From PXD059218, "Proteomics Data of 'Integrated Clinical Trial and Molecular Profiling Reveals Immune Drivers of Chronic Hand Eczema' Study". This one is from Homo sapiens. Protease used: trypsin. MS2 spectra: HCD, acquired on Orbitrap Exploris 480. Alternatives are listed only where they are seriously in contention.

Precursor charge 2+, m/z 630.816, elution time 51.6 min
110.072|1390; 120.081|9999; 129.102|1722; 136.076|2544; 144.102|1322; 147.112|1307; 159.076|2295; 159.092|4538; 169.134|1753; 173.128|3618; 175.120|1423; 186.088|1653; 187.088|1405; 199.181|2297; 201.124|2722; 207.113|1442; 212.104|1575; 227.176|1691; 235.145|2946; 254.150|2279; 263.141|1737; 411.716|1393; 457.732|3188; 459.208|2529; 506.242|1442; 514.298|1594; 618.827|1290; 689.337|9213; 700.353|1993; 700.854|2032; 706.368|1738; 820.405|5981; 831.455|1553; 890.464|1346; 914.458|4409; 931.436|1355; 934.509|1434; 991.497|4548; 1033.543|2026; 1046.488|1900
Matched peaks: 159.092 (Imm-W), 175.120 (y1), 459.208 (b4), 689.337 (y6), 1046.488 (y9)
Shortlist:
  LTDEIPWGSSR	highly likely
Chemical formula: C55H85N15O19 | Calculated monoisotopic mass: 1259.6146 Da | Bonds covered: 4 of 10 | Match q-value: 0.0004 | Protein: Signal-transducing adaptor protein 2 (STAP2, Q9UGK3) | Neutral mass: 1259.617 Da